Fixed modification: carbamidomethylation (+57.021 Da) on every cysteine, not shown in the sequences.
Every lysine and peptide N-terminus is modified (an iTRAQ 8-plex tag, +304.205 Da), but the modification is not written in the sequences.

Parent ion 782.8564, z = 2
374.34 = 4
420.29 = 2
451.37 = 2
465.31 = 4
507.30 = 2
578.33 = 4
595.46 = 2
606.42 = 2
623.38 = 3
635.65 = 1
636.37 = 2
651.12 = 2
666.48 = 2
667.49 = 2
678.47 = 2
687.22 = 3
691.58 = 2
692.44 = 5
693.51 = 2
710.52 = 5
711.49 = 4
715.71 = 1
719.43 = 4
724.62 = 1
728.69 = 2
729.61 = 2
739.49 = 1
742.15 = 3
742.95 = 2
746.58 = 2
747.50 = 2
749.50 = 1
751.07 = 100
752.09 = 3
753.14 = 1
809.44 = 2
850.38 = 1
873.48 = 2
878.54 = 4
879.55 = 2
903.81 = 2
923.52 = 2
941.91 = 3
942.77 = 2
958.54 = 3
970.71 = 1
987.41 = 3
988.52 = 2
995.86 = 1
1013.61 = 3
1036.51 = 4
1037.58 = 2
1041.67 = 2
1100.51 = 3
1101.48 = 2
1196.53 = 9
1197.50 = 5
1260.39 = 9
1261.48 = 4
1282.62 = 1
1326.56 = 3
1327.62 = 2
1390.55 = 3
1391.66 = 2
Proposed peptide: CINGEYM(ox)SDR, 0.90
Modifications: oxidation on M7 | Elemental formula: C56[13C]7H101N18[15N]O23S2 | Theoretical neutral mass: 1563.6964 Da | Precursor mass error: +1.2 ppm | Matched intensity: 15% | Bonds covered: 5 of 9 | Order not fixed by the main ion series: G4-E5, Y6-D9
Peak labels: 465.31 b1+ | 578.33 b2+ | 687.22 y5+ | 692.44 b3+ | 693.51 b3+ isotope | 878.54 b5+ | 879.55 b5+ isotope | 987.41 y8+ | 988.52 y8+ isotope | 1013.61 a6+ | 1100.51 y9+ | 1101.48 y9+ isotope | 1390.55 b9+ | 1391.66 b9+ isotope

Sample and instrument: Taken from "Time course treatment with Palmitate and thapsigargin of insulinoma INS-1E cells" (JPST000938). Sample source (organism): Rattus rattus. Sample conditions: material: INS-1E insulinoma cells; strain: INS-1E. Protein cleavage by trypsin. Precursors were fragmented using CID; instrument: LTQ Orbitrap Velos. Fragment masses are of low resolution, good to about 0.5 m/z.